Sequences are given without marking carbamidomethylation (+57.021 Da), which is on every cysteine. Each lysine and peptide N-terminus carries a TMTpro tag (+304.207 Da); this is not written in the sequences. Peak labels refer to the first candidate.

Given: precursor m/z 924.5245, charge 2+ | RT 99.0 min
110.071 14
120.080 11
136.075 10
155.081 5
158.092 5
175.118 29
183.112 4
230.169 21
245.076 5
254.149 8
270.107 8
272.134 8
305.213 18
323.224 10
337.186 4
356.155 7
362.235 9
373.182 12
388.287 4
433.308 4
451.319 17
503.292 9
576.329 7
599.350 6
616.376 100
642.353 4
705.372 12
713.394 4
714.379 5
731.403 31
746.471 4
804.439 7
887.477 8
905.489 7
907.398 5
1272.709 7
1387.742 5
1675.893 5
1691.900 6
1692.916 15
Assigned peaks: 175.118 = y1, 503.292 = y4, 616.376 = y5, 731.403 = y6, 1272.709 = y11, 1387.742 = y12, 362.235 = b1, 576.329 = b3, 705.372 = b4, 804.439 = b5, 905.489 = b6, 158.092 = y1-17, 272.134 = y2-17, 373.182 = y3-17, 599.350 = y5-17, 713.394 = y6-18, 714.379 = y6-17, 887.477 = b6-18, 433.308 = a2, 245.076 = internal DE, 305.213 = whole tag
Leading candidate: GVDEVTIVN(+0.98)ILTNR
Probability: 99%
Molecular formula: C74[13C]7H139N19[15N]2O27
Mass error: +1.1 ppm
Bonds covered: 10 of 13
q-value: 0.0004
Protein: Annexin A2 (Anxa2, P07356)
Organism: Mus musculus
Precursor neutral mass: 1847.034 Da
Stretches of unproven order: I7-V8, L11-N13

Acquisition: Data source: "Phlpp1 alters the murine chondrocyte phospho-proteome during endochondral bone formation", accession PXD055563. The origin of the sample is Mus musculus. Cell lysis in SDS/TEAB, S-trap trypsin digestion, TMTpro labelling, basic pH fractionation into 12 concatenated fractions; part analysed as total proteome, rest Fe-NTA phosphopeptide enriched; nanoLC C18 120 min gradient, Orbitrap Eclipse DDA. Conditions of this sample: material: chondrocytes; extract: total protein (unenriched); fraction: 10. Digestion enzyme: trypsin.